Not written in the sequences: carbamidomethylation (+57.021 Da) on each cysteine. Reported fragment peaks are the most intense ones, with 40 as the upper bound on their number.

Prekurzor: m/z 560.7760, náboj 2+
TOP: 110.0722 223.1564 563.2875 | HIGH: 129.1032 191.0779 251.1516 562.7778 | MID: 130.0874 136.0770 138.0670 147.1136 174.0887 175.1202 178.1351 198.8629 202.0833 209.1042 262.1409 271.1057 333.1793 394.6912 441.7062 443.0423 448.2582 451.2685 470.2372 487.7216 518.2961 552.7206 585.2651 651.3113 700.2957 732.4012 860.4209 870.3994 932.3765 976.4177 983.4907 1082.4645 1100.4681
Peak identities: 147.1136 = y1 +K; 262.1409 = y2 +D; 333.1793 = y3 +A; 470.2372 = y4 +H; 585.2651 = y5 +D; 700.2957 = y6 +N[+0.9840]; 870.3994 = y8 +GL; 983.4907 = y9 +L; 251.1516 = b2 +HL; 651.3113 = b6; 394.6912 = b7++ +H; 487.7216 = b9++ +AD; 129.1032 = y1-H2O; 130.0874 = y1-NH3; 223.1564 = a2; 209.1042 = int(HA); 110.0722 = imm H
Candidate peptides:
1) HLGLN[+0.9840]DHADK (prob. 0.99)
Calculated mass: 1119.5309 Da | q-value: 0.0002 | From protein: Isocitrate dehydrogenase [NAD] subunit 1, mitochondrial (IDH1, A0A1D8PEM5) | Order not shown by the fragments: G3-L4

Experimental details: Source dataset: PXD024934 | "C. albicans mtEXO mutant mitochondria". Origin (species): Candida albicans. Conditions of this sample: material: isolated mitochondria; extract: FASP trypsin digest. Proteins were digested with trypsin. Precursors were fragmented using HCD; instrument: LTQ Orbitrap Elite.